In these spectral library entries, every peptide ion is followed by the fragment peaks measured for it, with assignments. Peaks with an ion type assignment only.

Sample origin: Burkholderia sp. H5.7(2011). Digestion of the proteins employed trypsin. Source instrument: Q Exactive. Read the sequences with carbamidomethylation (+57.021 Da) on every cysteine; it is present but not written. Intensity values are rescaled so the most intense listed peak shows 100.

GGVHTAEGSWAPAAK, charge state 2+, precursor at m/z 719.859
110.072	52	Imm-H
129.102	23	y1-H2O
130.087	8	y1-NH3
141.102	4	int AP-CO
147.113	20	y1
159.092	7	Imm-W
169.097	14	int AP
200.140	7	y2-H2O
201.125	4	y2-NH3
218.150	23	y2
239.115	10	int HT
240.134	22	int APA
323.182	23	a4
351.177	32	b4
368.228	3	y4-H2O
386.240	100	y4
424.233	4	a5
434.216	8	b5-H2O
452.227	16	b5
457.276	17	y5
505.256	8	b6-H2O
523.267	9	b6
604.297	28	y12-H2O^2+
613.301	29	y12^2+
634.300	8	b7-H2O
652.302	14	b7
709.323	3	b8
710.853	37	p-H2O^2+
778.356	8	b9-H2O
787.412	19	y8
796.362	7	b9
916.457	14	y9
964.433	8	b10-H2O
982.448	8	b10
987.491	32	y10
1025.487	3	a11
1035.465	17	b11-H2O
1053.478	35	b11
1088.539	38	y11
ID confidence: very high

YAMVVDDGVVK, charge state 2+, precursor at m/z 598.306
84.081	41	Imm-K-NH3
104.053	26	Imm-M
129.102	62	y1-H2O
130.086	23	y1-NH3
136.076	100	Imm-Y
147.112	44	y1
203.121	26	int MV-CO
207.113	67	a2
231.116	13	int MV
235.107	71	b2
246.181	18	y2
366.147	17	b3
387.150	12	int VDDG
402.270	13	y4
517.295	15	y5
632.319	21	y6
731.394	60	y7
830.461	36	y8
961.503	34	y9
1032.537	14	y10
ID confidence: very high

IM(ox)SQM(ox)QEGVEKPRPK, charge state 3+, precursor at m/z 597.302
129.103	40	y1-H2O
147.113	5	y1
197.129	20	b2-CH4SO
216.099	16	int SQ
240.133	4	int EK-H2O
244.166	7	y2
254.161	5	int PR
258.145	4	int EK
261.127	36	b2
363.133	7	int M(ox)SQ
405.145	4	int M(ox)QE
455.780	5	y8^2+
497.320	75	y4
559.611	12	y14^3+
575.318	5	y10-H2O^2+
575.971	23	p-CH4SO^3+
584.329	5	y10^2+
625.419	29	y5
625.848	21	y11-CH4SO^2+
657.850	35	y11^2+
712.872	5	y12-H2O^2+
713.366	7	y12-NH3^2+
721.876	6	y12^2+
733.392	58	y13-CH4SO^2+
756.881	13	y13-NH3^2+
765.392	100	y13^2+
806.909	40	y14-CH4SO^2+
838.910	31	y14^2+
910.556	42	y8
1039.582	23	y9
ID confidence: very high

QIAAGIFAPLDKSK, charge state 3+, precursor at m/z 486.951
120.081	100	Imm-F
129.066	6	int AG
129.102	24	y1-H2O
143.118	21	int GI-CO
147.113	9	y1
171.113	7	int GI
183.149	8	int PL-CO
191.118	13	int FA-CO
200.104	7	int AAG
211.144	7	int PL
214.155	16	a2
219.113	19	int FA
242.150	7	b2
244.129	7	int DK
285.193	8	a3
296.160	10	b3-NH3
313.186	8	b3
318.181	10	int GIF
326.172	10	int PLD
335.201	6	y6-H2O^2+
344.205	39	y6^2+
362.240	11	y3
367.197	5	b4-NH3
423.235	21	b5-H2O
424.223	10	b5-NH3
441.247	8	b5
454.266	12	int PLDK
477.268	13	y4
536.320	30	b6-H2O
541.299	7	int PLDKS
554.333	10	b6
590.351	16	y5
669.393	6	y6-H2O
683.390	16	b7-H2O
687.405	81	y6
758.441	22	y7
905.511	20	y8
ID confidence: very high